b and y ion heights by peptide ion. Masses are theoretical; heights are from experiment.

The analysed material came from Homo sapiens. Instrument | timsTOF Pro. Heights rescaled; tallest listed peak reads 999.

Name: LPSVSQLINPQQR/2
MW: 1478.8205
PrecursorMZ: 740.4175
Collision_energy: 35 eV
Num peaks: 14
298.176 528 b3
397.245 310 b4
431.236 402 y3
484.277 609 b5
528.289 999 y4
612.335 539 b6
642.332 632 y5
725.419 310 b7
755.416 551 y6
838.503 448 b8
868.500 528 y7
952.546 448 b9
996.559 539 y8
1083.591 390 y9

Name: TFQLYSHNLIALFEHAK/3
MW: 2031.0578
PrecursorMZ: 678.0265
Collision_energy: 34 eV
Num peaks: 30
249.123 638 b2
316.164 153 y5++
355.209 395 y3
377.182 520 b3
439.214 340 b7++
484.251 493 y4
490.266 180 b4
496.235 645 b8++
552.777 69 b9++
609.319 506 b10++
631.320 700 y5
644.838 389 b11++
646.859 444 y11++
690.375 229 y12++
701.380 389 b12++
740.361 305 b6
744.404 347 y6
771.907 389 y13++
774.914 69 b13++
815.441 999 y7
828.449 416 y14++
839.435 333 b14++
892.478 437 y15++
928.525 569 y8
966.012 465 y16++
991.463 187 b8
1041.609 76 y9
1104.547 160 b9
1155.652 69 y10
1217.631 90 b10

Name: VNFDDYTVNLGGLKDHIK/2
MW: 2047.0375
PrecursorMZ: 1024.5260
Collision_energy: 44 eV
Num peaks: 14
361.187 999 b3
397.256 455 y3
476.214 126 b4
512.283 557 y4
591.241 164 b5
640.378 139 y5
754.304 557 b6
810.483 417 y7
855.352 519 b7
867.505 291 y8
980.589 126 y9
1094.632 797 y10
1193.700 291 y11
1294.748 126 y12

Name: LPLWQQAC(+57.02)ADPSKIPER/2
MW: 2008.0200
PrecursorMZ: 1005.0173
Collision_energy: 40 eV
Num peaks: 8
401.214 838 y3
514.298 516 y4
638.366 210 b5
826.478 886 y7
997.492 999 b8
1068.530 725 b9
1183.556 161 b10
1371.669 177 y12

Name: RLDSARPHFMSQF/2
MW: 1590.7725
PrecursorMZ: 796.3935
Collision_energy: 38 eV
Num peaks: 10
385.219 999 b3
472.251 593 b4
512.217 479 y4
543.289 114 b5
659.286 739 y5
699.390 739 b6
796.345 468 y6
796.442 510 b7
893.397 333 y7
1207.568 427 y10

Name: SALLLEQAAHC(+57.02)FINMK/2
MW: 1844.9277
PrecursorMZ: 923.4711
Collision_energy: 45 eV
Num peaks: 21
272.160 346 b3
278.153 487 y2
385.245 999 b4
392.196 519 y3
498.329 352 b5
505.280 327 y4
627.371 237 b6
652.349 506 y5
755.430 333 b7
812.379 346 y6
826.467 154 b8
897.504 154 b9
949.438 282 y7
1020.475 90 y8
1034.563 166 b10
1091.512 186 y9
1194.594 64 b11
1219.571 243 y10
1341.662 77 b12
1348.614 288 y11
1454.746 333 b13

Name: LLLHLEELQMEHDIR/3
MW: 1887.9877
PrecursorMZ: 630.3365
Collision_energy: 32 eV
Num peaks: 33
227.175 232 b2
270.648 849 y4++
288.203 704 y2
335.169 381 y5++
400.690 213 y6++
403.230 295 y3
424.747 200 b7++
464.719 286 y7++
477.318 336 b4
481.289 182 b8++
521.261 118 y8++
540.289 790 y4
545.319 259 b9++
585.782 436 y9++
590.402 191 b5
650.304 572 y10++
669.331 999 y5
706.846 232 y11++
719.445 204 b6
775.375 313 y12++
800.372 595 y6
801.403 386 b13++
831.917 227 y13++
848.488 191 b7
888.459 64 y14++
928.431 191 y7
961.572 109 b8
1041.515 213 y8
1089.630 114 b9
1170.557 109 y9
1220.671 50 b10
1299.600 54 y10
1412.684 50 y11

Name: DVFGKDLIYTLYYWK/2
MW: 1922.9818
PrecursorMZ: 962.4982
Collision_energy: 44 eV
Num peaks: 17
215.103 333 b2
333.192 777 y2
362.171 153 b3
419.193 180 b4
496.255 500 y3
547.287 666 b5
659.319 708 y4
662.314 777 b6
775.398 444 b7
873.451 153 y6
888.483 999 b8
1036.514 139 y7
1149.598 402 y8
1265.678 569 b11
1377.709 666 y10
1428.741 389 b12
1591.804 541 b13

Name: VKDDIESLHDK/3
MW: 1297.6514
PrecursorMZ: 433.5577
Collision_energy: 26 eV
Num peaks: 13
262.140 432 y2
399.199 999 y3
458.225 495 b4
512.283 450 y4
519.267 378 b9++
536.251 297 y9++
571.309 567 b5
599.315 522 y5
600.299 387 y10++
728.357 450 y6
841.441 126 y7
956.468 288 y8
1071.495 378 y9

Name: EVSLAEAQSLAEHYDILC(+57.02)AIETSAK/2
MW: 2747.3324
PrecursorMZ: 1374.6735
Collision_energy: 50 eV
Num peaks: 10
305.182 836 y3
406.230 400 y4
535.272 890 y5
629.314 218 b6
648.356 854 y6
719.393 400 y7
879.424 472 y8
915.442 999 b9
1220.619 908 y11
1365.664 381 b13

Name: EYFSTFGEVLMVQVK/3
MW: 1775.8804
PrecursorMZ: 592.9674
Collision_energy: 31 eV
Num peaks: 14
293.113 795 b2
374.240 116 y3
408.754 999 y7++
440.182 116 b3
473.308 524 y4
575.320 437 y10++
604.349 669 y5
628.261 204 b5
717.433 737 y6
816.501 194 y7
832.351 242 b7
961.394 97 b8
1002.565 233 y9
1149.634 107 y10

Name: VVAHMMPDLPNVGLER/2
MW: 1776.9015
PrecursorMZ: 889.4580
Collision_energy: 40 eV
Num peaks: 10
407.240 605 b4
538.281 295 b5
573.336 999 y5
669.321 563 b6
784.431 281 y7
881.401 788 b8
897.515 380 y8
1109.595 633 y10
1240.635 591 y11
1371.676 633 y12

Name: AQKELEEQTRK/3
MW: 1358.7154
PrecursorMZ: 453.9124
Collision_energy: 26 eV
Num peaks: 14
303.214 547 y2
328.198 852 b3
404.262 452 y3
452.248 747 y7++
457.241 515 b4
516.770 599 y8++
532.320 999 y4
580.817 284 y9++
607.312 389 b10++
661.363 505 y5
699.367 105 b6
790.405 915 y6
903.489 273 y7
1032.532 579 y8

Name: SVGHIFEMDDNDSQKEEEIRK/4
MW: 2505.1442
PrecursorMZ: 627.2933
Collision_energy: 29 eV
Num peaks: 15
381.188 592 b4
494.272 999 b5
530.293 888 y8++
573.809 462 y9++
631.323 407 y10++
641.341 185 b6
674.383 185 y5
688.344 518 y11++
745.858 980 y12++
770.383 721 b7
803.371 629 y13++
803.426 740 y6
901.424 592 b8
1063.489 647 y17++
1146.611 518 y9